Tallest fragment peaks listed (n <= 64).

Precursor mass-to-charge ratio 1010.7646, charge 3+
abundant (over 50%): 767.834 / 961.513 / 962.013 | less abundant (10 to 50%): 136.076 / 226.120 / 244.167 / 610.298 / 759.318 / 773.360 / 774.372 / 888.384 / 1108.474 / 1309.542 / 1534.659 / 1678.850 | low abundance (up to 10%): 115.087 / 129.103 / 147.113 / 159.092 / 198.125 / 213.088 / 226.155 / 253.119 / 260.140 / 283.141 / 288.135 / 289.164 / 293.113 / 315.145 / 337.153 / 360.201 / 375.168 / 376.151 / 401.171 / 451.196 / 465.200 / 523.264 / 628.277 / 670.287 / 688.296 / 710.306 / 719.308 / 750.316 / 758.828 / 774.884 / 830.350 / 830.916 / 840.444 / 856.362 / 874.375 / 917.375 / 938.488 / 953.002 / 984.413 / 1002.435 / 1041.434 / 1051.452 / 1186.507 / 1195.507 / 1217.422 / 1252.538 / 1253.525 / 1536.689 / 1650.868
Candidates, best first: {"TWSPSEWQMAYEPQGGSGYDYSYAGGR": "99%"}
PTMs: none; Molecular formula: C135H180N34O45S; Theoretical neutral mass: 3029.2563 Da; Intensity explained: 50%; Protein: Heterogeneous nuclear ribonucleoprotein K (HNRNPK, P61978); Measured neutral mass: 3029.272 Da
Assigned peaks:
y(3): 289.16
y(4): 360.20
y(5): 523.26
y(6): 610.30
y(7): 773.36
y(8): 888.38
y(9): 1051.45
y(10): 1108.47
y(11): 1195.51
y(12): 1252.54
y(13): 1309.54
y(14)^2+: 719.31
y(15): 1534.66
y(15)^2+: 767.83
b(2): 288.14
b(3): 375.17
b(6): 688.30
b(7): 874.38
b(8): 1002.44
y(14)-H2O^2+: 710.31
y(15)-H2O^2+: 758.83
y(15)-NH3^2+: 759.32
b(6)-H2O: 670.29
b(7)-H2O: 856.36
b(10)-H2O: 1186.51
a(2): 260.14
internal-PQ-CO: 198.13
internal-PQ: 226.12
internal-PQG: 283.14
internal-YE: 293.11
internal-WQ: 315.15
internal-SPSE: 401.17
internal-PSEWQ: 628.28
imm Y: 136.08
imm W: 159.09

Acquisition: The sample was sourced from Homo sapiens. Fragmentation was done with HCD.